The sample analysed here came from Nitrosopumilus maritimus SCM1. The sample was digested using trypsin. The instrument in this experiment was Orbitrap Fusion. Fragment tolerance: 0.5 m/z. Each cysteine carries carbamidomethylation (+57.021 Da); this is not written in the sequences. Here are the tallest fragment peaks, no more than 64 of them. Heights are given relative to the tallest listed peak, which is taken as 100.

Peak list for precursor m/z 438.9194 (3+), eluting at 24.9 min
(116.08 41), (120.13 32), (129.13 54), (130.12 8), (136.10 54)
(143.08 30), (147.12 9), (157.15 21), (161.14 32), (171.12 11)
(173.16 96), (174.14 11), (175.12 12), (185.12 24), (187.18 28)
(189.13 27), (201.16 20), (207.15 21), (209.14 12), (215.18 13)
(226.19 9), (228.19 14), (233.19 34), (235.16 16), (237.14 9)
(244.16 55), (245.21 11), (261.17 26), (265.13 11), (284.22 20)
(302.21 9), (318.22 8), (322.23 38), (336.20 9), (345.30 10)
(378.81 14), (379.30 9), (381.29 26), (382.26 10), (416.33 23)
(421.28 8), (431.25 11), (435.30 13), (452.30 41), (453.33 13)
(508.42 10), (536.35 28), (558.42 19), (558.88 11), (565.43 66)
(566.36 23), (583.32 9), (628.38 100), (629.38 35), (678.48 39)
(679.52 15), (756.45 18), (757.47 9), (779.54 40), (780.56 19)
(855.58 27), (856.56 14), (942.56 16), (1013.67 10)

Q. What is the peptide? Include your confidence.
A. STLAYTLLAHPK 0.99

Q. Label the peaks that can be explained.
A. 565.43 y5, 244.16 y2, 129.13 y1-H2O, 136.10 Y immonium, 452.30 y4, 779.54 y7, 678.48 y6, 161.14 a2, 536.35 b5 or b10++, 189.13 b2, 381.29 y3, 566.36 y5 isotope, 284.22 b3-H2O, 780.56 y7 isotope, 942.56 y8, 679.52 y6 isotope, 435.30 y4-NH3, 453.33 y4 isotope, 171.12 b2-H2O, 1013.67 y9, 382.26 y3 isotope, 345.30 a4, 226.19 y2-H2O, 147.12 y1, 302.21 b3

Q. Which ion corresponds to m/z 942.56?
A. m/z 942.56 is identified as y8, representing the last 8 residues (YTLLAHPK), charge 1+.

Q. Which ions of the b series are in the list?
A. b2 and b3.

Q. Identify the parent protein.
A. FeS assembly ATPase SufC (Nmar_0516, A9A1Z9), residues 43 to 54.